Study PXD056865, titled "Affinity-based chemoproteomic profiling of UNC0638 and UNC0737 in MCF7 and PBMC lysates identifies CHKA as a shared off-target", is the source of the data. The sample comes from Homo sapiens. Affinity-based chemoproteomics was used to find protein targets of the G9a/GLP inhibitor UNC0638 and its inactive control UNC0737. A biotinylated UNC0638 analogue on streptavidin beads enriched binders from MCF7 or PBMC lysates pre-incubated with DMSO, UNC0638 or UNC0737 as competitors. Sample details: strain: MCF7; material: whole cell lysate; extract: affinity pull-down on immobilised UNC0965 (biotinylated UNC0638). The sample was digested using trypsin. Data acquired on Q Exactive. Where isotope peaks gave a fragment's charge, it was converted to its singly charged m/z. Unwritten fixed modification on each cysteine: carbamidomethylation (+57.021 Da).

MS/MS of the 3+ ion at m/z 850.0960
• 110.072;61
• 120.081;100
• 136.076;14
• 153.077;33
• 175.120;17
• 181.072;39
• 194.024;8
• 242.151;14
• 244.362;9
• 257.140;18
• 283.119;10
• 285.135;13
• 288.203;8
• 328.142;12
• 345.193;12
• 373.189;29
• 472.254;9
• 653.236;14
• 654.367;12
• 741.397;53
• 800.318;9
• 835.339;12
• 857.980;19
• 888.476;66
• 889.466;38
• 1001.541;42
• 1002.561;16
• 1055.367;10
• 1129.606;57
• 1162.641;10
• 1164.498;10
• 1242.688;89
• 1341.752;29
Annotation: [(175.120, "y1"), (288.203, "y2"), (654.367, "y5"), (741.397, "y6"), (888.476, "y7"), (1001.541, "y8"), (1129.606, "y9"), (1242.688, "y10"), (1341.752, "y11"), (181.072, "b1"), (328.142, "b2"), (835.339, "b7"), (153.077, "a1"), (242.151, "int LQ"), (373.189, "int FPAG"), (472.254, "int PAGFV"), (110.072, "imm. H"), (120.081, "imm. F")]
Best match: (+43.01)-HFTDGSFPAGFVLQLFSHTQLR
Conf.: 85%
Runners-up: none
Modifications: carbamylation on the N-terminus
Mass error: +0.1 ppm
Matched intensity: 76%
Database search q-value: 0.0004
Source protein: Spindlin interactor and repressor of chromatin-binding protein (SPINDOC, Q9BUA3)
Protein's organism: Homo sapiens
Measured neutral mass: 2547.266 Da